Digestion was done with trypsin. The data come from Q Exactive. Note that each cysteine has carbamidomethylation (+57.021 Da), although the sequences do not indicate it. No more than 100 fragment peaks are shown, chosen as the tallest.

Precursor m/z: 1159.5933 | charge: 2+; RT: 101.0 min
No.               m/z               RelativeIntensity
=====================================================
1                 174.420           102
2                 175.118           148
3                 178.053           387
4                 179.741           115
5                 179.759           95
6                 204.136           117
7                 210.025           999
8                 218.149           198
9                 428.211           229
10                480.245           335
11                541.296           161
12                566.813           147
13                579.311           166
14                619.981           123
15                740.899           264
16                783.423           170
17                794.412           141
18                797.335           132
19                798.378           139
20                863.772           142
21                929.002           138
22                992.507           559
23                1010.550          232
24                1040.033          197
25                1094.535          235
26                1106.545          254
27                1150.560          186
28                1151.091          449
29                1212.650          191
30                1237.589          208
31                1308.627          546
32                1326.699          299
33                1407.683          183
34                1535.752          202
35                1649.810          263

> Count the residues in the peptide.
22 amino acid residues.

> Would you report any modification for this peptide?
Modifications to report: none.

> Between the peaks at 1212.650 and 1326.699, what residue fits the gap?
The difference is 114.049, which corresponds to asparagine (N), residue mass 114.043.

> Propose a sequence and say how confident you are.
LIGDAAKNQVAMNPTNTVFDAK
ID confidence: 0.99

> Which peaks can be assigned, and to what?
m/z 218.149: y2 +AK
m/z 480.245: y4 +FD
m/z 579.311: y5 +V
m/z 794.412: y7 +NT
m/z 992.507: y9 +PT
m/z 1106.545: y10 +N
m/z 1237.589: y11 +M
m/z 1308.627: y12 +A
m/z 1407.683: y13 +V
m/z 1535.752: y14 +Q
m/z 1649.810: y15 +N
m/z 541.296: b6
m/z 783.423: b8 +KN
m/z 1010.550: b10 +QV
m/z 1212.650: b12 +AM
m/z 1326.699: b13 +N
m/z 1094.535: y21-NH3^2
m/z 1151.091: precursor-NH3^2

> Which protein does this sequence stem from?
Heat shock cognate 71 kDa protein (HSPA8, P11142, Homo sapiens), residues 50 to 71; number of other genes with the same peptide: 1.

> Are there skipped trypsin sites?
1, after K7.